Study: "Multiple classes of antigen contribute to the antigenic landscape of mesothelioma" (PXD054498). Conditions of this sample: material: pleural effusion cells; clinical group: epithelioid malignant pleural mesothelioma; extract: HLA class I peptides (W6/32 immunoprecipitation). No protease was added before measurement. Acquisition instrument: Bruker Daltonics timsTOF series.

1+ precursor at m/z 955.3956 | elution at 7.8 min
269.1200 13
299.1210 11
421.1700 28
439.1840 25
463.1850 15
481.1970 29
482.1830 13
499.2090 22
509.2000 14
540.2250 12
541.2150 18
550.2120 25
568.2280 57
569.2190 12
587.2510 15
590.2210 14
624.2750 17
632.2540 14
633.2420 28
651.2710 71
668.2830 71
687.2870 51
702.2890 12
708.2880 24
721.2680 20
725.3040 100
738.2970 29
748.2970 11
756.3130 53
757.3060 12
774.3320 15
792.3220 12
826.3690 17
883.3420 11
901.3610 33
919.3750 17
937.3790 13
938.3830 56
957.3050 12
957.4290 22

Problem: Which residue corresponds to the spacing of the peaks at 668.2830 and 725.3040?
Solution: Measured gap 57.0210 versus residue mass 57.0215: a match to glycine (G).

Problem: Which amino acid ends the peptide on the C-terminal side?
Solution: Tyrosine (Y).

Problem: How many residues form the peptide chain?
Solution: Residues: 9.

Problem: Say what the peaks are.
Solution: y6 668.2830 | y7 +G 725.3040 | b5 499.2090 | b7 +ST 687.2870 | b8 +S 774.3320 | y4-H2O 439.1840 | y7-NH3 708.2880 | b5-H2O 481.1970 | b5-NH3 482.1830 | b6-H2O 568.2280 | b6-NH3 569.2190 | b8-H2O 756.3130 | b8-NH3 757.3060 | parent-H2O 937.3790 | parent-NH3 938.3830 | int(GPN) 269.1200

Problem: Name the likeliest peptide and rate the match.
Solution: ETGPNSTSY
Probability correct: 99%

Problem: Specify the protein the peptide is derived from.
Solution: Malonyl-CoA decarboxylase, mitochondrial (MLYCD, O95822), residues 460 to 468.

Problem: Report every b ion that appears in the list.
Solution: b5, b7 and b8.

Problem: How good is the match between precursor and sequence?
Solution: The expected m/z is 955.4003, making the error -5.0 ppm.

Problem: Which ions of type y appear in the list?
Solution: y6 and y7.